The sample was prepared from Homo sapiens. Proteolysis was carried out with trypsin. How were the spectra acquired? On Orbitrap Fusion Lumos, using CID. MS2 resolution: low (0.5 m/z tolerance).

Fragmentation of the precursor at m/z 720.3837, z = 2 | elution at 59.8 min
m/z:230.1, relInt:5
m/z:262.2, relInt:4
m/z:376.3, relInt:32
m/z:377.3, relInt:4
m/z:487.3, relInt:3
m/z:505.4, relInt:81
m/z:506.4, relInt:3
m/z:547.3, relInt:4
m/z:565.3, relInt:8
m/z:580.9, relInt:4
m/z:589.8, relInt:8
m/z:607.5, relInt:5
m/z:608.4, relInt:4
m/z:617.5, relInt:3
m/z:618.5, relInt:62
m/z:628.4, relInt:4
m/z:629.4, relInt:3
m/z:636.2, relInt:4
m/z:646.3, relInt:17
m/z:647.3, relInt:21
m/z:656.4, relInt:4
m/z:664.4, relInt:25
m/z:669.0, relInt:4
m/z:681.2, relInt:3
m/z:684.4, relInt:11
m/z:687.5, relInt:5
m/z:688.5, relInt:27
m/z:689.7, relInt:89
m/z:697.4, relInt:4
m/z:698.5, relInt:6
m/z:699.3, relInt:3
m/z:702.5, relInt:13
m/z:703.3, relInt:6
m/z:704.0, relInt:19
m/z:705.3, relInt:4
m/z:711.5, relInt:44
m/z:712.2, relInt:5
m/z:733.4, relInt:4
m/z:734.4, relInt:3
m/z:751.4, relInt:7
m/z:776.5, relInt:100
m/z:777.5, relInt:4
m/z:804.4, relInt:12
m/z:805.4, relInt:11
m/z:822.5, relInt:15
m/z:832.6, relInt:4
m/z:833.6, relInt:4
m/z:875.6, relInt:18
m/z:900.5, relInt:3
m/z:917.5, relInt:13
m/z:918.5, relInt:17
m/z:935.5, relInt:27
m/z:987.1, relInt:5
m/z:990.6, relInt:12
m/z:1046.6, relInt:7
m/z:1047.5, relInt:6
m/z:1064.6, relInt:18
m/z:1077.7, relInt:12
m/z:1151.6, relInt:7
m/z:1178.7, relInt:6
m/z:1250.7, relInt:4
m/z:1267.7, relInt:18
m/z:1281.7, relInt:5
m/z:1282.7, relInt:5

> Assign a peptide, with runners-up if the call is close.
FNTSDVSAIEK[TMT6plex] - almost certain

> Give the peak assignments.
y1: 376.3
y2: 505.4
y3: 618.5
y4: 689.7
y5: 776.5
y6: 875.6
y7: 990.6
y8: 1077.7
y9: 1178.7
y9 2+: 589.8
b2: 262.2
b5: 565.3
b6: 664.4
b7: 751.4
b8: 822.5
b9: 935.5
b10: 1064.6
y2-H2O: 487.3
b5-H2O: 547.3
b6-H2O: 646.3
b6-NH3: 647.3
b7-H2O: 733.4
b8-H2O: 804.4
b9-H2O: 917.5
b9-NH3: 918.5
b10-H2O: 1046.6
prec-H2O 2+: 711.5
y1 isotope: 377.3
y2 isotope: 506.4
y5 isotope: 777.5